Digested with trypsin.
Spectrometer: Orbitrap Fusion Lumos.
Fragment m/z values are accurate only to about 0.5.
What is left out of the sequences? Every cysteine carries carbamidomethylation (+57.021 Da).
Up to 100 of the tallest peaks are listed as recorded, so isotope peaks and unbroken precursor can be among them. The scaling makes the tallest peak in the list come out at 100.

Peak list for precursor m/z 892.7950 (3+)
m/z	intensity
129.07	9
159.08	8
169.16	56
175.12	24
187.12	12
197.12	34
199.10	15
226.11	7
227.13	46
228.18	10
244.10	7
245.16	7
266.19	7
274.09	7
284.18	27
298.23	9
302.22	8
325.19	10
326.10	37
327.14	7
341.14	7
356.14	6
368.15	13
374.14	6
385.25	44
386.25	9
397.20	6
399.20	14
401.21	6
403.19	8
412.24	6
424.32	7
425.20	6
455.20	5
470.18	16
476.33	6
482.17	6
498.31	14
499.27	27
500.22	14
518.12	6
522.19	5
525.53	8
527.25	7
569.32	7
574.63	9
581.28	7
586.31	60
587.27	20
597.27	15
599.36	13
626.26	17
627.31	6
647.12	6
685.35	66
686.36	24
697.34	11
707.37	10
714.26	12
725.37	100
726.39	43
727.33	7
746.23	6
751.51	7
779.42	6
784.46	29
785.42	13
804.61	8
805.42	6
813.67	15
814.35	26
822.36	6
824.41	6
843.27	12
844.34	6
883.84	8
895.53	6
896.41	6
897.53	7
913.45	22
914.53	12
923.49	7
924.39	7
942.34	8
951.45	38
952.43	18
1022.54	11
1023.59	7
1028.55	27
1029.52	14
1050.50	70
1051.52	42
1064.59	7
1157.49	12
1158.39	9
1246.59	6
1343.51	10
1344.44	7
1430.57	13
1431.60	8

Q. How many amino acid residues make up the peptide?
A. A total of 25 residues.

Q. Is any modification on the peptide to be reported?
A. None.

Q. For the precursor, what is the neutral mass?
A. In daltons, 2675.363, from (m/z − 1.00728) × 3.

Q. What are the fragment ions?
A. y1 (175.12); b2 (226.11); b3 (325.19); y3-NH3 (368.15); y3 (385.25); y3 isotope (386.25); b4 (412.24); b9++ (476.33); y4 (499.27); b5 (527.25); y5-NH3 (569.32); b11++ (574.63); y5 (586.31); y5 isotope (587.27); b6 (626.26); b6 isotope (627.31); y6 (685.35); y6 isotope (686.36); a7 (697.34); b7 (725.37); b7 isotope (726.39); b15-H2O++ (751.51); y7 (784.46); y7 isotope (785.42); y15++ (814.35); b8 (822.36); y8-H2O (895.53); y8-NH3 (896.41); y8 (913.45); y8 isotope (914.53); a9 (923.49); b9 (951.45); b9 isotope (952.43); a10 (1022.54); y9 (1028.55); y9 isotope (1029.52); b10 (1050.50); b10 isotope (1051.52); y10 (1157.49); y10 isotope (1158.39); b12 (1246.59); y12 (1343.51); y12 isotope (1344.44); y13 (1430.57); y13 isotope (1431.60)

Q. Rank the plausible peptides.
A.
- KPVSDVVPEVPVSGEEDEVVSNPLR (confidence 99%)

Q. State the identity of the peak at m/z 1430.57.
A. The ion y13 accounts for m/z 1430.57: the last 13 residues (SGEEDEVVSNPLR), charge 1+.

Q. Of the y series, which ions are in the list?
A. y1, y3, y4, y5, y6, y7, y8, y9, y10, y12, y13 and y15.

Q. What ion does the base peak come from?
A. That peak, m/z 725.37, is b7: the first 7 residues (KPVSDVV), charge 1+.